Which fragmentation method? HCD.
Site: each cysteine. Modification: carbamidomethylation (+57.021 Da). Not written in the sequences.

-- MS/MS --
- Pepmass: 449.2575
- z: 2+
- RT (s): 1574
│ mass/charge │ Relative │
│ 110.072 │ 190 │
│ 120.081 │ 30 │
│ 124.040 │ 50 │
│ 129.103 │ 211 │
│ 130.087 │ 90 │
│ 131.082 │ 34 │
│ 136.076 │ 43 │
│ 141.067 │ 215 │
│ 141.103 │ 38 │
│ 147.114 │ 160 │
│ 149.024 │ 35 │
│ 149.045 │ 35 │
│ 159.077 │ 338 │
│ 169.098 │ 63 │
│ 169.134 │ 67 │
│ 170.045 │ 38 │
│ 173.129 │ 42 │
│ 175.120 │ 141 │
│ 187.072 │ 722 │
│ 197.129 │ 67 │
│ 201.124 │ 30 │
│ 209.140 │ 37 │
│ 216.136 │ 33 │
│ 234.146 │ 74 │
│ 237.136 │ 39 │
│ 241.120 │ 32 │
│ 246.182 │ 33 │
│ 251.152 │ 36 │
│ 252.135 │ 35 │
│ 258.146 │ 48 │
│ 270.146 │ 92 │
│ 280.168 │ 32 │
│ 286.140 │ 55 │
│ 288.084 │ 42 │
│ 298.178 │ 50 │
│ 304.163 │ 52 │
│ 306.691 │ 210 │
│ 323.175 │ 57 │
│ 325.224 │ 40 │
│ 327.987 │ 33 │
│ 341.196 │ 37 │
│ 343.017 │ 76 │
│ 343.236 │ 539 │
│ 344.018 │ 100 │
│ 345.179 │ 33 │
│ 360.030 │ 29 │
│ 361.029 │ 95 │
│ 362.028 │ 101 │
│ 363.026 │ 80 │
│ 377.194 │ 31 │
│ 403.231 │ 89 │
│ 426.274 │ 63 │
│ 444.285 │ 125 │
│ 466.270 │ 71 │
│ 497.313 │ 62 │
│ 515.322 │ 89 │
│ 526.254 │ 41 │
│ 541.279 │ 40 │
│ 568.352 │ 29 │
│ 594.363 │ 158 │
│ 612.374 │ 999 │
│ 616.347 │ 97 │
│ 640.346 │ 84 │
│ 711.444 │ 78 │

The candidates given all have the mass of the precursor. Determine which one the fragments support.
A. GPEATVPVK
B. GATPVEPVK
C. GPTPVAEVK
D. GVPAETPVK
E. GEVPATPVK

E: GEVPATPVK.

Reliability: 99%
Explained peaks: 129.103 [y1-18], 130.087 [y1-17], 141.103 [int(PA-28)], 147.114 [y1], 159.077 [a2], 169.098 [int(PA)], 169.134 [int(VP-28)], 187.072 [b2], 197.129 [int(VP)], 246.182 [y2], 252.135 [int(PAT-18)], 258.146 [a3], 270.146 [int(PAT)], 286.140 [b3], 298.178 [y6-17^2], 306.691 [y6^2], 325.224 [y3-18], 343.236 [y3], 426.274 [y4-18], 444.285 [y4], 466.270 [int(PATPV)], 497.313 [y5-18], 515.322 [y5], 594.363 [y6-18], 612.374 [y6], 711.444 [y7]